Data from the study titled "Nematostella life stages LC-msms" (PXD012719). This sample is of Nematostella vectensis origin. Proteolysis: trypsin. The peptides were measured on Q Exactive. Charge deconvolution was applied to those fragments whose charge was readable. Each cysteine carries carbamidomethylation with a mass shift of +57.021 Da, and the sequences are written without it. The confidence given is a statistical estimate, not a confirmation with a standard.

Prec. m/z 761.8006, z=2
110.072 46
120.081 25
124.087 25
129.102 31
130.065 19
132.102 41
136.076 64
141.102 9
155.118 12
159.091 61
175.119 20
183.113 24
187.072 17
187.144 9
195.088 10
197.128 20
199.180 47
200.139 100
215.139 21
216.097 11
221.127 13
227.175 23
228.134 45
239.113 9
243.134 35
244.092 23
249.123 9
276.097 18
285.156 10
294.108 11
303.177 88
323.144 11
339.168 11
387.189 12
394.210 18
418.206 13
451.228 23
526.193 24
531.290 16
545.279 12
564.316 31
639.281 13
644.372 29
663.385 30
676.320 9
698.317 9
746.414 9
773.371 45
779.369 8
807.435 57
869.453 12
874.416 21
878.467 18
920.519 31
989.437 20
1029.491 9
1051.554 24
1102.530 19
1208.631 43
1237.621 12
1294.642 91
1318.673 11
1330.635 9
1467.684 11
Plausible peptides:
#1 (carb)-SYYSIVADCCNQ (0.40)
Neutral mass: 1521.587 Da
Peak identities: b2 (294.108) | y2-NH3 (244.092) | b2-H2O (276.097) | b4-H2O (526.193) | b5-H2O (639.281) | immonium Y (136.076)